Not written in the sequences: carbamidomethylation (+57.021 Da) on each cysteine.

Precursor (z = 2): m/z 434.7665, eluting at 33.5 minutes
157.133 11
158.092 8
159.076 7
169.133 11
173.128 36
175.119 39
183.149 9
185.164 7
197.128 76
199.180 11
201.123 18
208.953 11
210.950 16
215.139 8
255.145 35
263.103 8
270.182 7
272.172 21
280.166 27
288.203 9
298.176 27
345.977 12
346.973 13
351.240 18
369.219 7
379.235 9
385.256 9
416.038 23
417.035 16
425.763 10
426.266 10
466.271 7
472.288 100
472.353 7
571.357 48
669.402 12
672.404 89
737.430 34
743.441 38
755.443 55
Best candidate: LSPVSIPR, 50% / LSPVSLPR, 50%
Mass alone cannot separate the I and L versions.
Observed mass: 867.518 Da
Fragment assignments under the best match: {"158.092": "y1-NH3", "169.133": "internal PV-CO", "173.128": "a2", "175.119": "y1", "197.128": "internal PV", "201.123": "b2", "255.145": "y2-NH3", "270.182": "a3", "272.172": "y2", "280.166": "b3-H2O", "298.176": "b3", "369.219": "y7-H2O²⁺", "379.235": "b4-H2O", "385.256": "y3", "425.763": "precursor-H2O²⁺", "426.266": "precursor-H2O²⁺ isotope", "466.271": "b5-H2O", "472.288": "y4", "571.357": "y5", "737.430": "y7-H2O", "755.443": "y7"}

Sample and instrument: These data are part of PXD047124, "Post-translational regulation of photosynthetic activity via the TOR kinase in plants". The sample is from Nicotiana benthamiana. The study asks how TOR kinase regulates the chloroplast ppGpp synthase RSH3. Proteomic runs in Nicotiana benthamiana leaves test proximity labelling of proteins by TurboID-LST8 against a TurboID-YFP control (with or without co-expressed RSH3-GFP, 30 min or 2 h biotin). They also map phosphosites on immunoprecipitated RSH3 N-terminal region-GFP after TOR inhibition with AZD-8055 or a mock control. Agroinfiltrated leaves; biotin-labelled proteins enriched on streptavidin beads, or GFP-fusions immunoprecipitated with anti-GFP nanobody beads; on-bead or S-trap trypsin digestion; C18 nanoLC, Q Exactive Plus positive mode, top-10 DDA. Experimental condition: material: leaf; treatment: biotin labelling; time: 2 h; extract: streptavidin enrichment of biotinylated proteins. Peptides were produced with trypsin as the protease. Fragmentation method: HCD.